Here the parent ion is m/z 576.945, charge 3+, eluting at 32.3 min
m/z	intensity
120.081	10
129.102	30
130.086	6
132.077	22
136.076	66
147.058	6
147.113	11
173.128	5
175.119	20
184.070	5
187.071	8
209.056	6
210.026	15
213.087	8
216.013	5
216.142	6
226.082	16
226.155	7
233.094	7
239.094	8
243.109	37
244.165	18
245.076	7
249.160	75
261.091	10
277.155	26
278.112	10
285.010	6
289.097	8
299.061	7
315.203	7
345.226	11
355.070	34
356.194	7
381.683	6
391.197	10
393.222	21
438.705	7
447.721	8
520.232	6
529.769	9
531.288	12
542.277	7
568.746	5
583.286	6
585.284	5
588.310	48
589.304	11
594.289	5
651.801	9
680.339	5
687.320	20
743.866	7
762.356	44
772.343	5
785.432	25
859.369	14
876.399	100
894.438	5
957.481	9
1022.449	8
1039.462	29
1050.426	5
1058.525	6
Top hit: NQIADETGDPNMKAPK
Confidence: firm
Backbone bonds with an ion: 10 of 15
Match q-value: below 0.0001
Peak identities: y1-H2O+ at 129.102; y1-NH3+ at 130.086; y1+ at 147.113; b2-NH3+ at 226.082; y2-H2O+ at 226.155; b2+ at 243.109; y2+ at 244.165; y3+ at 315.203; b3+ at 356.194; y7++ at 393.222; y10++ at 529.769; int. PNMKA at 542.277; y11-H2O++ at 585.284; y11++ at 594.289; y12++ at 651.801; y13++ at 687.320; y14++ at 743.866; b7+ at 772.343; y7+ at 785.432; y9+ at 957.481; y10+ at 1058.525

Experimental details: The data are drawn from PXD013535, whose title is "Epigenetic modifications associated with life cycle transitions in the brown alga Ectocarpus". Source species: Ectocarpus siliculosus. Recorded for this sample: strain: Ec32; material: histones from isolated nuclei; extract: acid-extracted histones, SDS-PAGE gel band, protease digest. Digestion was done with trypsin. Note that the data were acquired on Q Exactive HF-X with HCD fragmentation.